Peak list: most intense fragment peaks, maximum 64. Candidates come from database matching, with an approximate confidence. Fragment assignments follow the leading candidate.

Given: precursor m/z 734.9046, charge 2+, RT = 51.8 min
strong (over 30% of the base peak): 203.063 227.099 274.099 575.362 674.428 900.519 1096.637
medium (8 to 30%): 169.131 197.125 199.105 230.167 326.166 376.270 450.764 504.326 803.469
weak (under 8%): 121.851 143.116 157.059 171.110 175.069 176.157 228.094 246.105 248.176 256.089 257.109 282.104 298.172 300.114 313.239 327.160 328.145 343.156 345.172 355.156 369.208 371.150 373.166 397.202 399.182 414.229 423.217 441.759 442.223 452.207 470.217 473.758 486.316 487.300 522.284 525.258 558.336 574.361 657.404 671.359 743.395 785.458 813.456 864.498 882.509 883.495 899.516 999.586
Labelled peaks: y1 +K(+229.16) (376.270), y2 +Q (504.326), y3 +A (575.362), y4 +V (674.428), y5 +E (803.469), y6 +P (900.519), y6²⁺ (450.764), y7 +V (999.586), y8 +P (1096.637), b2 +SD (203.063), b3 +A (274.099), b4 +V (373.166), b5 +P (470.217), y2-H2O (486.316), y2-NH3 (487.300), y3-NH3 (558.336), y4-NH3 (657.404), y5-H2O (785.458), y6-H2O (882.509), y6-NH3 (883.495), y6-H2O²⁺ (441.759), b3-H2O (256.089), b4-H2O (355.156), b5-H2O (452.207), a2 (175.069), a3 (246.105), a4 (345.172), a5 (442.223), int. AV-CO (143.116), int. VP-CO (169.131), int. AV (171.110), int. VP (197.125), int. PE-CO (199.105), int. PE (227.099), int. VPE (326.166), int. PEVA (397.202), int. PVPE (423.217), int. PVPEV (522.284), int. PEVAQ (525.258), tag ion (230.167)
Match: SDAVPVPEVAQK(+229.16) [confident, 99%]
Mods: a TMT 6/10/11-plex tag on K12 | Theoretical neutral mass: 1467.8136 Da | Measured neutral mass: 1467.795 Da

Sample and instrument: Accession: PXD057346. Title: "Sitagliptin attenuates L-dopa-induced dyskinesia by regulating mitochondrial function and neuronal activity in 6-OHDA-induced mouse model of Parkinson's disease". The analysed material came from Mus musculus. The proteins underwent trypsin digestion. Instrument: Orbitrap Exploris 240 (fragmentation by HCD).